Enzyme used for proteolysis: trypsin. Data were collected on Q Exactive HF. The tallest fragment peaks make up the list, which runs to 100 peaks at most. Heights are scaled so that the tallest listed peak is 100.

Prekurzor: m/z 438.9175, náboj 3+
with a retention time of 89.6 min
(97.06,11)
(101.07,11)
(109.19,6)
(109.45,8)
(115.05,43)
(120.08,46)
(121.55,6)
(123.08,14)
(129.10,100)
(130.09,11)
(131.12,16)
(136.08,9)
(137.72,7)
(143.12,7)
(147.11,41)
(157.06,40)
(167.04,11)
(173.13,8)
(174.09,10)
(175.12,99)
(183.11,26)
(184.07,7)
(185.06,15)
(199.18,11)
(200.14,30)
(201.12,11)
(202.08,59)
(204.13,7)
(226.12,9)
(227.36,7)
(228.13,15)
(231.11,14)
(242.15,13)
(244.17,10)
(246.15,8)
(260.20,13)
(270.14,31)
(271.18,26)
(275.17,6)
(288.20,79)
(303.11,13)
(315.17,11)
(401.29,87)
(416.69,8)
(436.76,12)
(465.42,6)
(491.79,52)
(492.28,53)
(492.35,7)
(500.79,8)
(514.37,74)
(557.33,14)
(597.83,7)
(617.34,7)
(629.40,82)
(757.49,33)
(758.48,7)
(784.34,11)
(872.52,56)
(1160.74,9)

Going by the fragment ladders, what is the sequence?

Precursor m/z 438.9175, charge 3+, neutral mass 1313.731 Da.

In the y series, reading runs from the C-terminus and begins at water plus a proton (19.018):
y1 175.12: +156.10 = R
y2 288.20: +113.08 = L/I
y3 401.29: +113.09 = L/I
y4 514.37: +113.08 = L/I
y5 629.40: +115.03 = D
y6 757.49: +128.09 = K
y7 872.52: +115.03 = D
Subtracting the last y ion from MH+: 442.22 = an unresolved gap

Beginning at a proton (1.007), read the b ions from the N-terminus:
b2 202.08: +201.07 = a gap that fits N + S (order open)
b3 315.17: +113.09 = L/I

Joining the ladders at b 315.17 and y 872.52: 128.06 = Q

Putting the steps together: [201.07]LQDKDLLLR. This is not a full sequence. Read L as L or I.

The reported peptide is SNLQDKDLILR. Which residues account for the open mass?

201.07 = SN (calculated 201.075)
The whole peptide comes to 1313.730 Da, against 1313.731 measured.

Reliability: high
Ion assignments: imm. Q 101.07, a2 174.09, y1 175.12, b2-H2O 184.07, b2-NH3 185.06, internal NL-CO 200.14, b2 202.08, internal NL 228.13, internal LQ 242.15, y2-NH3 271.18, y2 288.20, b3 315.17, y3 401.29, y7++ 436.76, y8-H2O++ 491.79, y8-NH3++ 492.28, y8++ 500.79, y4 514.37, y9++ 557.33, y5 629.40, y6 757.49, b7-NH3 784.34, y7 872.52